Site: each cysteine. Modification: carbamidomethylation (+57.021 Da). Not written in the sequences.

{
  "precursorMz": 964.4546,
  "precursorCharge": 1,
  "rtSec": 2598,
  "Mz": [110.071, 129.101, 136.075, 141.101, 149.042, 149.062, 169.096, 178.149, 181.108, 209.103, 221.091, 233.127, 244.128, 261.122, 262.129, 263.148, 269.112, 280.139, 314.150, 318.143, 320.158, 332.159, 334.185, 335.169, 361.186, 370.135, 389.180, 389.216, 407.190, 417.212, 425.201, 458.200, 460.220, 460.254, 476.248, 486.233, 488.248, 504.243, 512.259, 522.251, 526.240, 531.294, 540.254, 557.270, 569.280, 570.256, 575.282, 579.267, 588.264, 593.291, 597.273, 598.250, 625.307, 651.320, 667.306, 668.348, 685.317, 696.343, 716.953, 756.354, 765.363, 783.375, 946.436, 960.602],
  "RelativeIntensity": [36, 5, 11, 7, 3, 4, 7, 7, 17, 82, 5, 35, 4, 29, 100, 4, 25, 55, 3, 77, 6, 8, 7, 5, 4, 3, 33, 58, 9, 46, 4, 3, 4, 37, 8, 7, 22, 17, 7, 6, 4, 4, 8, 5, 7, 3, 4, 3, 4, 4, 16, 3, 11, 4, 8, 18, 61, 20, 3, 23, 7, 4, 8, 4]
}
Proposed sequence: HAAPYGVSY
Probability: 99%
Chemical formula: C45H61N11O13
Precursor error: +2.4 ppm
Share of listed intensity explained: 60%
Bonds covered: 7 of 8
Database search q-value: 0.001
Source protein: BAH and coiled-coil domain-containing protein 1 (BAHCC1, Q9P281)
Location: 433-441
Observed mass: 963.447 Da
Order taken from the database: H1-A2
Explained peaks: 269.112 = y2; 425.201 = y4; 588.264 = y5; 685.317 = y6; 756.354 = y7; 209.103 = b2; 280.139 = b3; 540.254 = b5; 597.273 = b6; 696.343 = b7; 783.375 = b8; 407.190 = y4-H2O; 570.256 = y5-H2O; 667.306 = y6-H2O; 579.267 = b6-H2O; 765.363 = b8-H2O; 181.108 = a2; 512.259 = a5; 569.280 = a6; 668.348 = a7; 946.436 = precursor-H2O; 244.128 = internal GVS; 318.143 = internal PYG; 320.158 = internal YGV; 332.159 = internal APY; 389.180 = internal APYG; 417.212 = internal PYGV; 504.243 = internal PYGVS; 110.071 = immonium H; 136.075 = immonium Y

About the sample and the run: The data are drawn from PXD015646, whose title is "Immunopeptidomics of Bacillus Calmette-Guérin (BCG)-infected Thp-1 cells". Conditions of this sample: organism: Homo sapiens infected with Mycobacterium bovis BCG; strain: THP-1; material: macrophage-like cells (PMA-differentiated); treatment: infection with BCG-GFP; extract: HLA class I-bound peptides (W6/32 immunoprecipitation); fraction: pooled even HPLC fractions. The samples were not digested with a protease. The mass spectrometer used for acquisition was Orbitrap Fusion Lumos.